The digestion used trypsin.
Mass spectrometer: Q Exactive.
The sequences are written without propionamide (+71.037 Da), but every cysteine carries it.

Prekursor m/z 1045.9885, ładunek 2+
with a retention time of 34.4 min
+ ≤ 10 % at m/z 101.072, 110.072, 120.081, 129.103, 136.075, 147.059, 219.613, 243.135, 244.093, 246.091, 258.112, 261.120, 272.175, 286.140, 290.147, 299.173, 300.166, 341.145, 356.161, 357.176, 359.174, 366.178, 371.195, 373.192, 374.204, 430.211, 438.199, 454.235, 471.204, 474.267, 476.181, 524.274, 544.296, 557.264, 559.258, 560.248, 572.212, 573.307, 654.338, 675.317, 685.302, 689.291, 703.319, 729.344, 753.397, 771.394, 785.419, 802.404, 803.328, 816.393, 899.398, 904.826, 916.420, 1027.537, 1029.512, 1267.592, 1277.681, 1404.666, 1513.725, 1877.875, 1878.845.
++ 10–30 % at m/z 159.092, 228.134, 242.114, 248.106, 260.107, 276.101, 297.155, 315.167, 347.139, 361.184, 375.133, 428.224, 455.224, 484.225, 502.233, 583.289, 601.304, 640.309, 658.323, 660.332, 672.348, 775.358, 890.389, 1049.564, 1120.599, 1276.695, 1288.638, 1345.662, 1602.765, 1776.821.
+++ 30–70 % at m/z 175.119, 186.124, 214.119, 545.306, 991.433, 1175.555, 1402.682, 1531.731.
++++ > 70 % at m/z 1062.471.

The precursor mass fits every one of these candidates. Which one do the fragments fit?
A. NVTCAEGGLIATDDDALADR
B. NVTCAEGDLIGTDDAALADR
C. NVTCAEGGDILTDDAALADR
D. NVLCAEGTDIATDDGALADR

The answer is NVTCAEGGLIATDDDALADR, option A.

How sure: 99%
Peak assignments:
y1+ 175.12
a2+ 186.12
b2+ 214.12
internal GGL 228.13
internal EGG 244.09
internal CA 246.09
internal TC-CO 248.11
internal TC 276.10
y2+ 290.15
b3-H2O+ 297.16
b3+ 315.17
internal TCA 347.14
y3+ 361.18
internal DALA 371.20
internal CAE 375.13
b4-H2O+ 471.20
y4+ 474.27
internal TCAE 476.18
y5+ 545.31
b5+ 560.25
y6+ 660.33
b6+ 689.29
y7+ 775.36
b8+ 803.33
y8+ 890.39
b9-NH3+ 899.40
b9+ 916.42
y9+ 991.43
b10+ 1029.51
y10+ 1062.47
y11+ 1175.56
y12+ 1288.64
y13+ 1345.66
y14+ 1402.68
y15-H2O+ 1513.73
y15+ 1531.73
y16+ 1602.77
y17+ 1776.82
Further peaks fit a co-eluting peptide: IGDAQTEVGVAPFGSSQVVTK (2+, m/z 1045.54): b3+ 286.14, b4+ 357.18, y10+ 1049.56, y11+ 1120.60, y13+ 1276.70